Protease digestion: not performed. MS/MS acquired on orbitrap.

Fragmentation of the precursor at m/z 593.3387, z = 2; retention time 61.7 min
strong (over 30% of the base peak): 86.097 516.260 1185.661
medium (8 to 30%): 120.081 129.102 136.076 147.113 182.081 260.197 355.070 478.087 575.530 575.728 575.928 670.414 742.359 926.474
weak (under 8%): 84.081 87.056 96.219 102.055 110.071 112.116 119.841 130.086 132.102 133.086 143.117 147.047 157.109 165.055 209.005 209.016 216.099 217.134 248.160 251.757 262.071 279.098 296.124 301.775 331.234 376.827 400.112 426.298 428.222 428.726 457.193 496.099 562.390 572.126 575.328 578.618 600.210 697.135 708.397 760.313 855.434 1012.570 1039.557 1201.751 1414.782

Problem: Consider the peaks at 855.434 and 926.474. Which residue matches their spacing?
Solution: The distance between the peaks is 71.040, which fits the residue mass of alanine (A), 71.037.

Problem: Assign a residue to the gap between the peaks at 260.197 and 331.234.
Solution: The distance between the peaks is 71.037, which fits the residue mass of alanine (A), 71.037.

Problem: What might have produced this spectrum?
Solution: RIMDPEIALK (0.99)

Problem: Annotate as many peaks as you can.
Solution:
ion	m/z
K-NH3 immonium	84.081
L/I immonium	86.097
E immonium	102.055
y1-H2O	129.102
y1-NH3	130.086
y1	147.113
y2	260.197
y3	331.234
b7²⁺	428.222
b4	516.260
y6	670.414
b6	742.359
b7	855.434
b8	926.474
b9	1039.557
parent	1185.661